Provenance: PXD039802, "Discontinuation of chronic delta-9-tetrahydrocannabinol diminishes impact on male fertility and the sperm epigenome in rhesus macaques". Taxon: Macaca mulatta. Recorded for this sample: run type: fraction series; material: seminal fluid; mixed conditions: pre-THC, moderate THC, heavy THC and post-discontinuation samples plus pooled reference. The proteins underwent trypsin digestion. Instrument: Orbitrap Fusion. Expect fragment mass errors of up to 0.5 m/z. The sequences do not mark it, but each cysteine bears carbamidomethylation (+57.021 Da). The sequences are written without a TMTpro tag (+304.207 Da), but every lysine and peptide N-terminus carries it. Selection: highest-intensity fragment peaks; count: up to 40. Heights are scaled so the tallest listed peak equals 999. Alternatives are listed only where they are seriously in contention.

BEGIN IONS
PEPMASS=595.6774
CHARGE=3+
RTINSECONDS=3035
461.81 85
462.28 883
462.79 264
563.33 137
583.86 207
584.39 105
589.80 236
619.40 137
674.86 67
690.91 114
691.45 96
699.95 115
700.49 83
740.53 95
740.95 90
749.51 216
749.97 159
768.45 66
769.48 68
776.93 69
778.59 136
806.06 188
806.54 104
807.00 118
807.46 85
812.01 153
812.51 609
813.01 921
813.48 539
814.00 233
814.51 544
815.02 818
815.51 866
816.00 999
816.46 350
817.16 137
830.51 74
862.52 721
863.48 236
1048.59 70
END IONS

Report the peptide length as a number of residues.
Residues: 11.

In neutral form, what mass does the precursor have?
1784.010 Da; that is (m/z − 1.00728) times 3.

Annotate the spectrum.
* 619.40 = y(5)
* 862.52 = y(8)
* 1048.59 = y(10)
* 462.28 = b(3)++
* 583.86 = b(6)++
* 699.95 = b(8)++
* 749.51 = b(9)++
* 806.06 = b(10)++
* 690.91 = b(8)-H2O++
* 740.53 = b(9)-H2O++
* 589.80 = prec-H2O+++
* 863.48 = y(8) isotope

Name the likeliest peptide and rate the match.
KADGGEMTVIR
Confidence: very strong, 99%

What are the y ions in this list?
y5, y8 and y10.

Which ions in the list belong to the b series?
b3, b6, b8, b9 and b10.

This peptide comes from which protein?
Low-density lipoprotein receptor-related protein 2 (LRP2, A0A5F8ALS4), residues 941 to 951 (shared; other genes: 1).